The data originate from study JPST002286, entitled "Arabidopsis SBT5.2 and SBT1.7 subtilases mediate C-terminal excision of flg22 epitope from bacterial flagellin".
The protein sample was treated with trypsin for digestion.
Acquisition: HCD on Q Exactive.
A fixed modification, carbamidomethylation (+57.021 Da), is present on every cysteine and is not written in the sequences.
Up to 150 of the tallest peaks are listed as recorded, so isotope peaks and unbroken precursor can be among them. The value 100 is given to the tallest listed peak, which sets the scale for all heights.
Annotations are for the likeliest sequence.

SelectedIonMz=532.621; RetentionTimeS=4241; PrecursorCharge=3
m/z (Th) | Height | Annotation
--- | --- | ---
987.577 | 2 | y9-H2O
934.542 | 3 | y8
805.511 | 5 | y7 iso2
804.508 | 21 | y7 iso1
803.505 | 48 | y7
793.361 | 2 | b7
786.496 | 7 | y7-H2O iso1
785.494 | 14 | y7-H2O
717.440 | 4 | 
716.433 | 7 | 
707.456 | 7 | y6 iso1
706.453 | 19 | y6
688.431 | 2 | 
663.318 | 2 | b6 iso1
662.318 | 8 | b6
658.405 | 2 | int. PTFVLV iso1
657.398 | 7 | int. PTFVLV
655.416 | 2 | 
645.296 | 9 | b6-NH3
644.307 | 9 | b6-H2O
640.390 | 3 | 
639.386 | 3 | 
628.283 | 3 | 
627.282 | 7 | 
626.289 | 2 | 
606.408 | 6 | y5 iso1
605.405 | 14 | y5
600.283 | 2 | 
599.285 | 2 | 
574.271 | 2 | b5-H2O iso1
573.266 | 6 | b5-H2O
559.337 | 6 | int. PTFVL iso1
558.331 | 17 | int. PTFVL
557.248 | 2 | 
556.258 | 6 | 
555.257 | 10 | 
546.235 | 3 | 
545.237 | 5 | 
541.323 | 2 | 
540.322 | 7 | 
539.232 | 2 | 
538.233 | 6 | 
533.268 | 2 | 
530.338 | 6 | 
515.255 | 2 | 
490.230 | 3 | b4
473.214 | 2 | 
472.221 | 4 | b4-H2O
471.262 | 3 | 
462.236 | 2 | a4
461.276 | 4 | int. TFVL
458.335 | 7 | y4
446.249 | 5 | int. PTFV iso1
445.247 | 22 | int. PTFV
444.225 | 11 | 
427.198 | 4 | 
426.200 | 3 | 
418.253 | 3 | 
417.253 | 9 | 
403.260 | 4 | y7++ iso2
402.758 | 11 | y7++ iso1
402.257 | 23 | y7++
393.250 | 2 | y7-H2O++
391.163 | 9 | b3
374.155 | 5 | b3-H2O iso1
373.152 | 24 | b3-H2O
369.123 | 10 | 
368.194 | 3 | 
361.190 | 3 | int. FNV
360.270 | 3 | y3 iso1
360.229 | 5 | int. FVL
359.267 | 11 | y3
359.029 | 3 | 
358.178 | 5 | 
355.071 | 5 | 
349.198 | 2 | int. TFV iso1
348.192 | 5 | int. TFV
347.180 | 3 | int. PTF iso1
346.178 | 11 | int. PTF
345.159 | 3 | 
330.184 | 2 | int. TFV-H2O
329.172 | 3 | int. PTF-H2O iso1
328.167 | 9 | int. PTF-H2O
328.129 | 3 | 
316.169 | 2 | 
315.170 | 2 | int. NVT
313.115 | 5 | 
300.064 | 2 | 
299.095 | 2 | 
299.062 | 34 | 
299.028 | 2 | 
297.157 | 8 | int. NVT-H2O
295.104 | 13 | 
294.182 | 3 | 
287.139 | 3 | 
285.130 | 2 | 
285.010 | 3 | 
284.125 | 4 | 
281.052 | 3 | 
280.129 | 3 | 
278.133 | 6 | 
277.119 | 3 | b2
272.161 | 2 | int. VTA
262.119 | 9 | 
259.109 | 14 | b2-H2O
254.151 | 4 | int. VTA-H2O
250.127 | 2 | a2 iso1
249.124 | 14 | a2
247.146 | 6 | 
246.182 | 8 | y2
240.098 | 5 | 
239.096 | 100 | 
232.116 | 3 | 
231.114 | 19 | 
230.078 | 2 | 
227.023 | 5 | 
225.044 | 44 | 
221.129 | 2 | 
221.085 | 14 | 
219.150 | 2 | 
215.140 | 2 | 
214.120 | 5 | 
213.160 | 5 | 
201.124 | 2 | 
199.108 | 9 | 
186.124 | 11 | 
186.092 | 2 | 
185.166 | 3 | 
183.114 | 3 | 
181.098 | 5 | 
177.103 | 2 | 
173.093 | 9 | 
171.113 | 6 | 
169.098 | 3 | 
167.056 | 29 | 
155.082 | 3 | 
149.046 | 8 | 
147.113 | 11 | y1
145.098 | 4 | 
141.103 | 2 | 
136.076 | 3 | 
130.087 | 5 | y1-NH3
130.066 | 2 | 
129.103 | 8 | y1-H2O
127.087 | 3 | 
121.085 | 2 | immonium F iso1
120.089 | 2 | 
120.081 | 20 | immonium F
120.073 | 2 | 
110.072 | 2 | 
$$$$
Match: EFNVTAMPTFVLVK (very strong)
Modified residues: none; Monoisotopic mass: 1594.8429 Da; Matched intensity: 46%; Measured neutral mass: 1594.841 Da; Order not shown by the fragments: E1-F2, T5-A6